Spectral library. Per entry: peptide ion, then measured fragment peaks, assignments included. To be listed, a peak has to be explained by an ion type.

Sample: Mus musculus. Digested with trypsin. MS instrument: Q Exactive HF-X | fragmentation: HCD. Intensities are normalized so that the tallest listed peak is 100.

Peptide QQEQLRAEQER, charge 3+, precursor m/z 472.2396
175.119 <42> [y1]
239.113 <7> [b2-H2O]
240.098 <29> [b2-NH3]
369.139 <9> [b3-NH3]
394.704 <25> [y6++]
466.237 <100> [prec-H2O+++]
506.765 <14> [y8-NH3++]
515.276 <31> [y8++]
570.789 <10> [y9-H2O++]
579.797 <53> [y9++]
632.301 <12> [y5]
635.315 <10> [y10-NH3++]
643.827 <13> [y10++]
771.372 <3> [y6-NH3]
Chance of being right: 0.99

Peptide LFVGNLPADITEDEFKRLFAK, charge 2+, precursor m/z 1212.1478
233.165 <11> [a2]
261.160 <21> [b2]
271.140 <10> [internal-VGN]
285.156 <7> [internal-GNL]
384.225 <6> [internal-VGNL]
514.268 <11> [b5-NH3]
531.294 <14> [b5]
616.382 <12> [a6]
627.353 <14> [b6-NH3]
634.405 <6> [y5]
644.377 <21> [b6]
890.466 <23> [y15++]
947.004 <9> [y16++]
1032.543 <16> [y18++]
1038.612 <14> [y8]
1082.078 <13> [y19++]
1153.637 <7> [y9]
1203.645 <19> [prec-NH3++]
1383.724 <11> [y11]
1496.819 <17> [y12]
1611.839 <8> [y13]
1682.884 <5> [y14]
1761.931 <5> [y15-H2O]
1762.902 <6> [y15-NH3]
1779.933 <100> [y15]
1893.026 <6> [y16]
2064.077 <6> [y18]
Chance of being right: 0.99

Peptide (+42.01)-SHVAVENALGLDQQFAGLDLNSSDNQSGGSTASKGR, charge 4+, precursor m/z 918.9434
267.109 <21> [b2]
286.139 <14> [internal-GLD]
357.176 <9> [internal-LDQ]
366.177 <30> [b3]
372.151 <12> [internal-DQQ]
414.197 <9> [internal-AVEN]
425.706 <16> [b8++]
437.214 <40> [b4]
447.267 <11> [y4]
510.758 <9> [b10++]
536.282 <33> [b5]
665.324 <25> [b6]
719.828 <9> [y15++]
752.872 <12> [b14++]
776.850 <13> [y16++]
779.367 <41> [b7]
833.393 <23> [y17++]
850.404 <100> [b8]
890.905 <30> [y18++]
907.457 <20> [y10]
963.488 <42> [b9]
975.960 <68> [y20++]
1011.477 <71> [y21++]
1020.509 <63> [b10]
1085.012 <64> [y22++]
1133.594 <21> [b11]
1140.537 <18> [y23-NH3++]
1149.552 <41> [y12]
1204.564 <15> [y24-NH3++]
1248.618 <17> [b12]
1270.581 <18> [y25++]
1351.618 <12> [y14]
1355.634 <13> [y27++]
1376.680 <8> [b13]
1438.653 <13> [y15]
1552.699 <12> [y16]
1665.770 <8> [y17]
Chance of being right: 0.99